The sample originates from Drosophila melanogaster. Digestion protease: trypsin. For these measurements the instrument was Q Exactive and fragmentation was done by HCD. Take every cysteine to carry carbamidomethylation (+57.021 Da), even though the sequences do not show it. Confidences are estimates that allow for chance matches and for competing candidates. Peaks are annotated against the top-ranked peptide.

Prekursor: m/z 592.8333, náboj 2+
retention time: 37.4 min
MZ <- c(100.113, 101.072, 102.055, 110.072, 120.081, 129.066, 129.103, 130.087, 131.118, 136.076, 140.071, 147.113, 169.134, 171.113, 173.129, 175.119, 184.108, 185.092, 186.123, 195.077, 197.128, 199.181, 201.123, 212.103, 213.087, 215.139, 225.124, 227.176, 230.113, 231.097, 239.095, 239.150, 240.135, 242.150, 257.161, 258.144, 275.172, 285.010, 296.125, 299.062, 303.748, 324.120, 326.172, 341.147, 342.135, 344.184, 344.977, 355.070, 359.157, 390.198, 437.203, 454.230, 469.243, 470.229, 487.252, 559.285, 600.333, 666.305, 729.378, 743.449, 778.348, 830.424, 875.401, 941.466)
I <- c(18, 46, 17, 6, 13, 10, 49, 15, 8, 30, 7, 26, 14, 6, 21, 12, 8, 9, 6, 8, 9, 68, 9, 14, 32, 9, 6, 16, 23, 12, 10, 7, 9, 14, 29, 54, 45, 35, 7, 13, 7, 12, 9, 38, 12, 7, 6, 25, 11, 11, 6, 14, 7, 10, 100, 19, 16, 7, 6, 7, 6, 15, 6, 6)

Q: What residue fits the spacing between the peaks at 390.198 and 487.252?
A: The two peaks differ by 97.054; this matches proline (P), residue mass 97.053.

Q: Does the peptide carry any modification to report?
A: Negative.

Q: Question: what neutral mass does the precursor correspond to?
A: 1183.652 Da = 2 × (m/z − 1.00728).

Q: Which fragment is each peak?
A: 147.113: y(1), 275.172: y(2), 390.198: y(3), 487.252: y(4), 600.333: y(5), 729.378: y(6), 830.424: y(7), 227.176: b(2), 129.103: y(1)-H2O, 130.087: y(1)-NH3, 257.161: y(2)-H2O, 258.144: y(2)-NH3, 469.243: y(4)-H2O, 470.229: y(4)-NH3, 941.466: y(8)-NH3, 199.181: a(2), 326.172: internal LPD, 341.147: internal PDQ, 344.184: internal TEL, 359.157: internal QTE, 454.230: internal LPDQ, 101.072: imm(Q), 102.055: imm(E)

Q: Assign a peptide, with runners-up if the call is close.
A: LLQTELPDQK
Chance of being right: 90%
Other contenders: none found

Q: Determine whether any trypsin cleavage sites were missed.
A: None present.

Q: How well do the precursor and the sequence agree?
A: By calculation the m/z is 592.8297, which means an error of +6.1 ppm.